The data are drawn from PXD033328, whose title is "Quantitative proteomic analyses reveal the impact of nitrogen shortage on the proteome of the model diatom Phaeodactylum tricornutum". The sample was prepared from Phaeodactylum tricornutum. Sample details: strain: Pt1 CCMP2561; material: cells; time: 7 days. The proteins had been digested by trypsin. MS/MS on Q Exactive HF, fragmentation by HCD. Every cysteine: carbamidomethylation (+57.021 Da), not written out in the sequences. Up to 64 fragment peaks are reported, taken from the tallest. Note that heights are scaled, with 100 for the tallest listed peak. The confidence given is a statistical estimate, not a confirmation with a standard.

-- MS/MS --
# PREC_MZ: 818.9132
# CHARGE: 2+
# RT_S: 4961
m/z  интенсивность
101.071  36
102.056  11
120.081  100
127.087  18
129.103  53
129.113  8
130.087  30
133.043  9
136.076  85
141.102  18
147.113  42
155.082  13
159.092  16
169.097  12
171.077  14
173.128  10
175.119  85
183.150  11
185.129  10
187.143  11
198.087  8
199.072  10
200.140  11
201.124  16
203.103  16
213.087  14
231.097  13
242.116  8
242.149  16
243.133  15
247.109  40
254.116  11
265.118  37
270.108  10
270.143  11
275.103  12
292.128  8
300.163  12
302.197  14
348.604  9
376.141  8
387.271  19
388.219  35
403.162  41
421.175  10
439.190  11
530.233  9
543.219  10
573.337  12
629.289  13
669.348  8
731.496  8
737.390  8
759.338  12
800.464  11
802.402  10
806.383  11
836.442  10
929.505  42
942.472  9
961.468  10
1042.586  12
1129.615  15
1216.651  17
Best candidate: EYQSSLEQVADLVR
Probability: 0.99
Not ruled out: none
Elemental formula: C70H113N19O26
Calculated mass: 1635.8104 Da
Intensity explained: 37%
Backbone bonds with an ion: 8 of 13
Protein match: Phosphoinositide phospholipase C (PHATRDRAFT_49771, B7GBU7)
Residues the ladder does not order: E1-Q3, Q8-V9, A10-D11, L12-V13
Fragment ions: y1 (175.119), y3 (387.271), y5 (573.337), y7 (800.464), y8 (929.505), y9 (1042.586), y10 (1129.615), y11 (1216.651), b3 (421.175), b2-H2O (275.103), b3-H2O (403.162), a1 (102.056), a2 (265.118), immonium Q (101.071), immonium R (129.113), immonium Y (136.076)